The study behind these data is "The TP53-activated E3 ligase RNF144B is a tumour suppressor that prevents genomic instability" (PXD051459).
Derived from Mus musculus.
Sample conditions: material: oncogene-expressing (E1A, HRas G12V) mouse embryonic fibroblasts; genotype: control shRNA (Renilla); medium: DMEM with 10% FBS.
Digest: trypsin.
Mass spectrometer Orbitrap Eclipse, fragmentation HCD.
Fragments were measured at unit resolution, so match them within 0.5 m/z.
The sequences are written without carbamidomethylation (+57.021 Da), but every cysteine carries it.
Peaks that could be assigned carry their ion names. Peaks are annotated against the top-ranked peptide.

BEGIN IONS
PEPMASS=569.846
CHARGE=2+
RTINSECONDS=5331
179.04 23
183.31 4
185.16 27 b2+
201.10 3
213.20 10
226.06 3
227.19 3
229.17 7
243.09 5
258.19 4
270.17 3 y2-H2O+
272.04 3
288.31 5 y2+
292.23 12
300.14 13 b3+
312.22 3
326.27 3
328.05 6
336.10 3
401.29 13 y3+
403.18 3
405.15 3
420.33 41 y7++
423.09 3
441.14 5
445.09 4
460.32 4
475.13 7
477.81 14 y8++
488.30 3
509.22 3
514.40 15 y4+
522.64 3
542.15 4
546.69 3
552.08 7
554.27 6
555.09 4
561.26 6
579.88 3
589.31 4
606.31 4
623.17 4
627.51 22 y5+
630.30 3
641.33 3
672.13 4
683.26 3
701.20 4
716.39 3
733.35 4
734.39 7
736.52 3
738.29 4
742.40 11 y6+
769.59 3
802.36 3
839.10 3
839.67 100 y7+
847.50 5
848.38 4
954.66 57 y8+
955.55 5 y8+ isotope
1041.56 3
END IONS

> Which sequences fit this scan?
ALDPDLLLLR, probability 99%